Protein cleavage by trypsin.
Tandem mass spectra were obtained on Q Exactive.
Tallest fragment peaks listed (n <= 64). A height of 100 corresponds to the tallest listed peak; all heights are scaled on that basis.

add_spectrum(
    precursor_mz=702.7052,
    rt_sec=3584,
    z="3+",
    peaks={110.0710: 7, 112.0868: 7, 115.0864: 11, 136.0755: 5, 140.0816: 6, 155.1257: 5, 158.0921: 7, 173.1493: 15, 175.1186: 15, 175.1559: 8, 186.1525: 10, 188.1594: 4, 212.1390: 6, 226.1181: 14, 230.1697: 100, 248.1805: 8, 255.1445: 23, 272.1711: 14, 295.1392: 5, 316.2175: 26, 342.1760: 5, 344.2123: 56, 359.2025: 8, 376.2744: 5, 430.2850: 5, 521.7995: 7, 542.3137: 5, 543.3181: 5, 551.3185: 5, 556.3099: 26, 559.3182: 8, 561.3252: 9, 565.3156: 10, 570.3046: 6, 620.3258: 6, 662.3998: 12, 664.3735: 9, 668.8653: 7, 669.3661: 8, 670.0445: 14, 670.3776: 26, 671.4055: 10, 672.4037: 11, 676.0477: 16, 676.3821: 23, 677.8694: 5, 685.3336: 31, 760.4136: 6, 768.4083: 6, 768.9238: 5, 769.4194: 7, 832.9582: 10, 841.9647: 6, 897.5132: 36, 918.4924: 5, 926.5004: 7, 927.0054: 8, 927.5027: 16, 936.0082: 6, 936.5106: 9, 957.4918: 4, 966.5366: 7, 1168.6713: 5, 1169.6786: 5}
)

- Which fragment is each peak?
  175.1186 -> y1, 272.1711 -> y2, 359.2025 -> y3, 559.3182 -> y5, 672.4037 -> y6, 897.5132 -> y8, 344.2123 -> b1, 570.3046 -> b3, 685.3336 -> b4, 521.7995 -> b5^2, 158.0921 -> y1-NH3, 255.1445 -> y2-NH3, 342.1760 -> y3-NH3, 966.5366 -> y9-H3PO4, 662.3998 -> y10-H3PO4^2, 832.9582 -> y13-H3PO4^2, 556.3099 -> b6-H3PO4^2, 668.8653 -> b8-H3PO4^2, 768.9238 -> b10-H3PO4^2, 957.4918 -> b13-H2O^2, 316.2175 -> a1, 542.3137 -> a3, 670.0445 -> p-H3PO4^3, 226.1181 -> internal PQ, 112.0868 -> R-NH3 immonium, 230.1697 -> intact tag, 669.3661 -> b8-H3PO4^2 M+1, 670.3776 -> p-H3PO4^3 M+1, 769.4194 -> b10-H3PO4^2 M+1

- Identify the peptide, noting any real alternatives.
  (+229.16)-NPEDK(+229.16)S(+79.97)PQLSLSPR (99%)

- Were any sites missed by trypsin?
  Number missed: 1, directly after K5.

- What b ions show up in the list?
  b1, b3, b4 and b5.

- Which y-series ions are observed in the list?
  y1, y2, y3, y5, y6 and y8.